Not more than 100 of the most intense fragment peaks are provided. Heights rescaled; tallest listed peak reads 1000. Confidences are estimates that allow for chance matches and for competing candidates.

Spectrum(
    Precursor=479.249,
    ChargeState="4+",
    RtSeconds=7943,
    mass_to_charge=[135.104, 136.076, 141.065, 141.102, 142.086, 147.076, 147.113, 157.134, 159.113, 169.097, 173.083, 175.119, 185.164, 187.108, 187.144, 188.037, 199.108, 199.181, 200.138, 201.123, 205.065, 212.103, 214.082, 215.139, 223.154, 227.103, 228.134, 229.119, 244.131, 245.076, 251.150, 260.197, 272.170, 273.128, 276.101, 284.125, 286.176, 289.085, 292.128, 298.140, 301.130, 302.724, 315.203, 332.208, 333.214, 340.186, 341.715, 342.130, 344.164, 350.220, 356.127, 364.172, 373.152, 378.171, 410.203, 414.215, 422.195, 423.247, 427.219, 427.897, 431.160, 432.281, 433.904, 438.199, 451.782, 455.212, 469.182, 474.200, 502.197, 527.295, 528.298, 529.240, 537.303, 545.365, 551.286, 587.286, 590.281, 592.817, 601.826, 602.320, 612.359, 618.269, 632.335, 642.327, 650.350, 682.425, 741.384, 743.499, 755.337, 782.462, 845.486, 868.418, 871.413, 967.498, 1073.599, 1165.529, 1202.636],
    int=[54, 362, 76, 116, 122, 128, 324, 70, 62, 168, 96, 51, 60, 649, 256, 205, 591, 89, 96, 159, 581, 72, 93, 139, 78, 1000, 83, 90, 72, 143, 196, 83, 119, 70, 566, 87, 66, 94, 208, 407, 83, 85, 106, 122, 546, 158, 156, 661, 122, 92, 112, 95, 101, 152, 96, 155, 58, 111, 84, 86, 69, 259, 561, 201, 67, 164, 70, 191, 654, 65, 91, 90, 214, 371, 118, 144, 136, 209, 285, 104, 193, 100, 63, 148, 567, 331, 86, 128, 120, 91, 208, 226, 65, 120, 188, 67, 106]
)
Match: GM(ox)APELPEDLYHLVK(cm)K - likely
Measured neutral mass: 1912.967 Da
Peaks accounted for:
- 342.130: PED internal
- 502.197: b5
- 205.065: b2
- 650.350: y10 2+
- 276.101: b3
- 433.904: y10 3+
- 333.214: y2
- 298.140: APE internal
- 545.365: y4
- 136.076: imm Y
- 682.425: y5
- 147.113: y1
- 601.826: y9 2+
- 432.281: y3
- 537.303: y8 2+
- 592.817: y9-H2O 2+
- 845.486: y6
- 438.199: b5-CH4SO
- 474.200: a5
- 1073.599: y8
- 455.212: LPED internal
- 340.186: PEL internal
- 341.715: y5 2+
- 414.215: LYH internal
- 755.337: PEDLYH internal
- 551.286: b6-CH4SO
- 423.247: y6 2+
- 1202.636: y9
- 315.203: y2-H2O
- 373.152: b4
- 350.220: HLV internal
- 528.298: y8-H2O 2+
- 529.240: DLYH internal
- 141.065: b2-CH4SO
- 212.103: b3-CH4SO
- 527.295: LYHL internal

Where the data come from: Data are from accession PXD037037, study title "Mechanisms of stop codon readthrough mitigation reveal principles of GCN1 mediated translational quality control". The study's record names Caenorhabditis elegans and Homo sapiens. Peptides were generated by digestion with trypsin. The fragmentation method was HCD, and the measurements were made on Q Exactive HF.